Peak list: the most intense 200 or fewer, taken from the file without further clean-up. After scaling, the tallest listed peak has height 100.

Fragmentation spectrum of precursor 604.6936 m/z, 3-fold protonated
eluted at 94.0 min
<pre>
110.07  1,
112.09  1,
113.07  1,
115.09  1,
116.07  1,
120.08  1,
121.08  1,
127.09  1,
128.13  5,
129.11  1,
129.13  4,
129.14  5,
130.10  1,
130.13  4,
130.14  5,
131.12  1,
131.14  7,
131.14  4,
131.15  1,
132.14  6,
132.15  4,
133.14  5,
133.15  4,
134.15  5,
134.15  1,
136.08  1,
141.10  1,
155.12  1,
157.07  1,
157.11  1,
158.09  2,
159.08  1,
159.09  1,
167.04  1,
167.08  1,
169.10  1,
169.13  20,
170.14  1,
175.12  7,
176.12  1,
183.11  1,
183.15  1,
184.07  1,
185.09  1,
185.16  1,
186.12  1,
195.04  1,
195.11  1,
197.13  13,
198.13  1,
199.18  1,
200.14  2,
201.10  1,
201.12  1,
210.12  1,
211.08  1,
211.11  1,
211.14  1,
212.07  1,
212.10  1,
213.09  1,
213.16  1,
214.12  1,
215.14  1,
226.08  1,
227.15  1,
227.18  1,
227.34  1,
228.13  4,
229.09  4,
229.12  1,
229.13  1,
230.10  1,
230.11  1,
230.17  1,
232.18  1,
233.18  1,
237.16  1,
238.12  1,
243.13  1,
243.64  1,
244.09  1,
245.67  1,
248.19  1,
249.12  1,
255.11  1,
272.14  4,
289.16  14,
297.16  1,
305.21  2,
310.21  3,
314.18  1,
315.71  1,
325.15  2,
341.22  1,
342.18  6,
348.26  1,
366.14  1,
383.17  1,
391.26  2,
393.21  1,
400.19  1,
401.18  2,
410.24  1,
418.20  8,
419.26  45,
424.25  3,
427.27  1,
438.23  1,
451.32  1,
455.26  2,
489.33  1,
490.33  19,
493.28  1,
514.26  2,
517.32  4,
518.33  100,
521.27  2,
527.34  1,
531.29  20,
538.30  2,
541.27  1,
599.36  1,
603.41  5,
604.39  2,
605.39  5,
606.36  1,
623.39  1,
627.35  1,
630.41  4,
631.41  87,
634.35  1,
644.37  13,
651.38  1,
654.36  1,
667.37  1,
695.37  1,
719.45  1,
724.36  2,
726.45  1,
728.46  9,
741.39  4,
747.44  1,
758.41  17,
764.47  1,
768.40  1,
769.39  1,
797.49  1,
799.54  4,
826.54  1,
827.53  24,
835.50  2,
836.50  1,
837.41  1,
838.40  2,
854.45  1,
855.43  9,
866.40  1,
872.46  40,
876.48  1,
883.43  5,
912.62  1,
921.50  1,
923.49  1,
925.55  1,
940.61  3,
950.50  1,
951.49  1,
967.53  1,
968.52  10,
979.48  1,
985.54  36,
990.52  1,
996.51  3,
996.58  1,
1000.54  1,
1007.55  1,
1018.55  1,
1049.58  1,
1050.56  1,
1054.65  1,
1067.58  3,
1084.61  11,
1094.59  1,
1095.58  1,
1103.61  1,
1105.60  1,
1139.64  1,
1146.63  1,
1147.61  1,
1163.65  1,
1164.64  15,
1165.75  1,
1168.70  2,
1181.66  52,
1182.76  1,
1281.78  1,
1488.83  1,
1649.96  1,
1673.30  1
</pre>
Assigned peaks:
ion	m/z
y_1	175.12
y_2	289.16
y_3	418.20
y_4	531.29
y_5	644.37
y_6	758.41
y_7	872.46
y_8	985.54
y_8++	493.28
y_9	1084.61
y_10	1181.66
b_1	419.26
b_2	518.33
b_3	631.41
b_4	728.46
b_5	827.53
b_6	940.61
b_7	1054.65
b_8	1168.70
b_9	1281.78
y_1-H2O	157.11
y_1-NH3	158.09
y_2-NH3	272.14
y_3-H2O	400.19
y_3-NH3	401.18
y_4-NH3	514.26
y_5-NH3	627.35
y_6-NH3	741.39
y_7-H2O	854.45
y_7-NH3	855.43
y_8-H2O	967.53
y_8-NH3	968.52
y_9-NH3	1067.58
y_10-H2O	1163.65
y_10-NH3	1164.64
a_1	391.26
a_2	490.33
a_5	799.54
a_6	912.62
PV-CO internal	169.13
LP-CO internal	183.15
VL-CO internal	185.16
PV internal	197.13
LL-CO internal	199.18
LN-CO internal	200.14
NN-CO internal	201.10
LP internal	211.14
VL internal	213.16
LE-CO internal	215.14
EN-H2O internal	226.08
LL internal	227.18
LN internal	228.13
NN internal	229.09
LE internal	243.13
EN internal	244.09
VLP internal	310.21
NLL internal	341.22
LNN internal	342.18
PVLN internal	424.25
LNNL internal	455.26
PVLNN internal	538.30
PVLNNL internal	651.38
R-NH3 immonium	112.09
R immonium	129.11
intact tag	305.21
reporter ion	128.13
reporter ion	129.13
reporter ion	129.14
reporter ion	130.13
reporter ion	130.14
reporter ion	131.14
reporter ion	131.14
reporter ion	131.15
reporter ion	132.14
reporter ion	132.15
reporter ion	133.14
reporter ion	133.15
reporter ion	134.15
reporter ion	134.15
PV-CO internal iso1	170.14
y_1 iso1	176.12
PV internal iso1	198.13
NN internal iso1	230.10
Peptide: [TMTpro]-NVLPVLNNLLENR
Match probability: 99%
Molecular formula: C74[13C]7H139N21[15N]2O23
Calculated monoisotopic mass: 1811.0590 Da
Precursor error: -0.0 ppm
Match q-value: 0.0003
Protein: von Willebrand factor A domain-containing protein 8 (Vwa8, A0A0G2K3W1)
Species: Rattus norvegicus
Observed mass: 1811.059 Da

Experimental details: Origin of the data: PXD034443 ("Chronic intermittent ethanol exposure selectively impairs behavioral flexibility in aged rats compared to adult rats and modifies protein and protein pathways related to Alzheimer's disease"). Organism of origin: Rattus norvegicus. Proteolytic enzyme: trypsin. The instrument was Q Exactive HF.